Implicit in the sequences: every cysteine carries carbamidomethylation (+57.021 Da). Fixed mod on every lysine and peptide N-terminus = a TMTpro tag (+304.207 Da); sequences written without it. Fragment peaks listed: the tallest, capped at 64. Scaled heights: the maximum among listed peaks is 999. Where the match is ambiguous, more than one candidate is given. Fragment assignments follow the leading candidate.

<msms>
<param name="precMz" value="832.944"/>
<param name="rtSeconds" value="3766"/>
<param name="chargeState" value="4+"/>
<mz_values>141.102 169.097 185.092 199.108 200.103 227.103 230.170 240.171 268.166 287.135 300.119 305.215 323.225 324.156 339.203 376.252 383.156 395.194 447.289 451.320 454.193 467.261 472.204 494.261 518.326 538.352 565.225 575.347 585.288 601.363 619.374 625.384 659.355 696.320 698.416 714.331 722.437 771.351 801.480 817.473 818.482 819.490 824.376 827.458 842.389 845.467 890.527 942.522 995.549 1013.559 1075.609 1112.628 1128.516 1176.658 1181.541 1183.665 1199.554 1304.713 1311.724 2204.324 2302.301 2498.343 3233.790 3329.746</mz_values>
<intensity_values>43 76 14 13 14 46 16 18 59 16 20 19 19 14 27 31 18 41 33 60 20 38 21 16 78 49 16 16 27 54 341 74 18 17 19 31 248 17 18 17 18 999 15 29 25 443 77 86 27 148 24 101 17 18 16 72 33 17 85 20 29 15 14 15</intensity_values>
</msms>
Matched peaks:
ion	m/z
y5+	819.490
b6+	845.467
b4+	619.374
y4+	722.437
b8+	1013.559
b9+	1112.628
b7+	942.522
b11+	1311.724
b3+	518.326
y6+	890.527
int. PA	169.097
y3+	625.384
b10+	1183.665
y1+	451.320
int. PAV	268.166
b4-H2O+	601.363
y2+	538.352
int. PE	227.103
int. PA-CO	141.102
int. PEPA	395.194
int. PAVAQ	467.261
b2+	447.289
b1+	376.252
b6-H2O+	827.458
b8-H2O+	995.549
int. PAVA	339.203
int. PDSTAL	585.288
y8+	1075.609
int. PDSTA	472.204
int. PDS	300.119
b5-H2O+	698.416
tag ion	305.215
y9+	1176.658
y5-H2O+	801.480
y11+	1304.713
a6+	817.473
int. TGQ	287.135
int. PEPAV	494.261
int. PEP	324.156
int. AQ	200.103
int. PS	185.092
int. TP	199.108
Top candidate: AAATPEPAVAQPDSTALEGATGQAPPSSK
P(correct): 0.99
Bonds covered: 19 of 28
From protein: CaM kinase-like vesicle-associated protein (Camkv, Q63092)
Neutral mass: 3327.747 Da
Order taken from the database: P5-E6, P12-E18, G19-A20, G22-Q23

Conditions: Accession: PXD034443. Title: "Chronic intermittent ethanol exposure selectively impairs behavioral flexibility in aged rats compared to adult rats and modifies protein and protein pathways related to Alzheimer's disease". Taxonomy: Rattus norvegicus. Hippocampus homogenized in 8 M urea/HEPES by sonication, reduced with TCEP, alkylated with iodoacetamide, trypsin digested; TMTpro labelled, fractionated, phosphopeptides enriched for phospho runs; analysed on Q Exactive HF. Sample conditions: material: hippocampus; time: aged (70 weeks old at start); tmt mix: ethanol gavage and water gavage rats; fraction: 18. The protease here was trypsin. For these measurements the instrument was Q Exactive HF.